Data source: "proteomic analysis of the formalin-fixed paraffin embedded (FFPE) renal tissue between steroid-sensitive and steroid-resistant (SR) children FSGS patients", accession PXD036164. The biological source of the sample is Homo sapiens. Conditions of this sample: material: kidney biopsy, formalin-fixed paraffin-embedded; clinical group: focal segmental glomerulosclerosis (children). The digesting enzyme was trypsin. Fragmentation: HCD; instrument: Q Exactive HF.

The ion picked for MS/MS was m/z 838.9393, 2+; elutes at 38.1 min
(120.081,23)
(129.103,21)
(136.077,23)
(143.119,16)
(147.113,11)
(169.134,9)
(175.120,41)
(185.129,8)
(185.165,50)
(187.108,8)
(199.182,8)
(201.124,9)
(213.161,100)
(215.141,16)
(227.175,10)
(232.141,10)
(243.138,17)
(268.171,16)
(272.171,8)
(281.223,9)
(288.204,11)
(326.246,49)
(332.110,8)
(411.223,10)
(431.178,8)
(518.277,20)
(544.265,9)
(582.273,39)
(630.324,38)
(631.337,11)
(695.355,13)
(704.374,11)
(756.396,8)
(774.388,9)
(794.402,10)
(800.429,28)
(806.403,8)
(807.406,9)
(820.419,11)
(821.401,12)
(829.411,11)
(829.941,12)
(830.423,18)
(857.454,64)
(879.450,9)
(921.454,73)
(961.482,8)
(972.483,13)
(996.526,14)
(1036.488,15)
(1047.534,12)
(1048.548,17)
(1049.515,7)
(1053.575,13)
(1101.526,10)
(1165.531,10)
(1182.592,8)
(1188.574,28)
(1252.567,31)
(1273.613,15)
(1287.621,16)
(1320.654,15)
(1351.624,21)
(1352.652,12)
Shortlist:
#1 VLIVSEDPELPYM(ox)R, 0.70
#2 VLIVSEDPELP(ox)YMR, 0.30
Same sequence; the site is what is uncertain.
From protein: Apoptosis-inducing factor 1, mitochondrial (AIFM1, O95831)
Residues: 159-172
Observed mass: 1675.864 Da
What each peak is, assuming the first:
- Y immonium, 136.077
- y(1)+, 175.120
- a(2)+, 185.165
- VS internal, 187.108
- LI-CO internal, 199.182
- b(2)+, 213.161
- LI internal, 227.175
- b(3)+, 326.246
- SED internal, 332.110
- VSED internal, 431.178
- y(4)-CH4SO+, 518.277
- y(4)+, 582.273
- y(5)+, 695.355
- precursor-H2O++, 829.941
- precursor-NH3++, 830.423
- y(7)-CH4SO+, 857.454
- y(7)+, 921.454
- y(8)-CH4SO+, 972.483
- y(8)+, 1036.488
- y(9)-CH4SO+, 1101.526
- y(9)+, 1165.531
- y(10)+, 1252.567
- y(11)-CH4SO+, 1287.621
- y(11)+, 1351.624